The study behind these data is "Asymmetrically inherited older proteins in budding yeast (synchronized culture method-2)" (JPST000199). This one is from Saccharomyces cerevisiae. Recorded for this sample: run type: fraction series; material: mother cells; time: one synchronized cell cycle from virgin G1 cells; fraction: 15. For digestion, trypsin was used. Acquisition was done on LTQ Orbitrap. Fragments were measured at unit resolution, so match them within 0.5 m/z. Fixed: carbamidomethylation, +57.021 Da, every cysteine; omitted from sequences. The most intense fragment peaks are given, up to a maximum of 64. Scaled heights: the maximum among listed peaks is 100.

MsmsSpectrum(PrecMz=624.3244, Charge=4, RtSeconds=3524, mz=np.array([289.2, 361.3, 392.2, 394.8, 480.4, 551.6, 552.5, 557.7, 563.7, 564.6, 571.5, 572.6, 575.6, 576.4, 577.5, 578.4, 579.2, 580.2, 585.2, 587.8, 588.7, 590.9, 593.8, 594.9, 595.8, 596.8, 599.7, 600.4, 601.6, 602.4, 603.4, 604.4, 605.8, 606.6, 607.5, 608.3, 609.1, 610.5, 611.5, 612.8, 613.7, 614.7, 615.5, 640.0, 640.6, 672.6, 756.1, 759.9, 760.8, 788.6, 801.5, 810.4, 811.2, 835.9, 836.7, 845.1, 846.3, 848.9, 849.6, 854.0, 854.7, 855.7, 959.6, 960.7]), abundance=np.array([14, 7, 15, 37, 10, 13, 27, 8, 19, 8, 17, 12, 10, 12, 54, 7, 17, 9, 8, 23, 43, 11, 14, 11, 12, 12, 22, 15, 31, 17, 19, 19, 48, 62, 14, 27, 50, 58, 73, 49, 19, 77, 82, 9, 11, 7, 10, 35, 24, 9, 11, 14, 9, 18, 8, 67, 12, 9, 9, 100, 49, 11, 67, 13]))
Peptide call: NAVHNATTATSDHVVTSPNPLSVR(+6) (confidence 0.75); alternatively none of these (confidence 0.25)
Explained peaks:
480.4 y4
577.5 y5
788.6 y7
394.8 y7++
759.9 b15++
810.4 b16++
854.0 b17++
959.6 b19++
672.6 b20+++
578.4 y5 isotope